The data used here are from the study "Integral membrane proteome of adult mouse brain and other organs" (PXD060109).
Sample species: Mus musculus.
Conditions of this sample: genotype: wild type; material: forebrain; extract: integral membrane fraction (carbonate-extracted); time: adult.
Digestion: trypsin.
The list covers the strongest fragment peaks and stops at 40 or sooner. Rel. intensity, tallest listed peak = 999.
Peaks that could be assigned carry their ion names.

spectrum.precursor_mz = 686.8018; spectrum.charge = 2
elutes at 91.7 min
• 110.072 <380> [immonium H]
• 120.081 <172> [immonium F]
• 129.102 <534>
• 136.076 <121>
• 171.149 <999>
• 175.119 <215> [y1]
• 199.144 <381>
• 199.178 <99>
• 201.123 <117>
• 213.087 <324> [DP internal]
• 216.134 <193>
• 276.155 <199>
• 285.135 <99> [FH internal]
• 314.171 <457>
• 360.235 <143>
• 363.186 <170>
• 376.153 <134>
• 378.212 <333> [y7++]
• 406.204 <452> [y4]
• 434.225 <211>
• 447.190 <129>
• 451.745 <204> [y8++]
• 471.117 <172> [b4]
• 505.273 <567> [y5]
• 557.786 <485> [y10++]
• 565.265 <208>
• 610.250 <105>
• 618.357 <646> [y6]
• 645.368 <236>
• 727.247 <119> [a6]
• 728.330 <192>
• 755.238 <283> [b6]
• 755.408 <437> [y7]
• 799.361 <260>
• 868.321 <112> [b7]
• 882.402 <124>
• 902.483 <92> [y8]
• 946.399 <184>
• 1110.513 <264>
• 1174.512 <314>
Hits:
1) C[Pyro-carbamidomethyl]DPDFHLVGSSR, 0.75
Observed mass: 1371.589 Da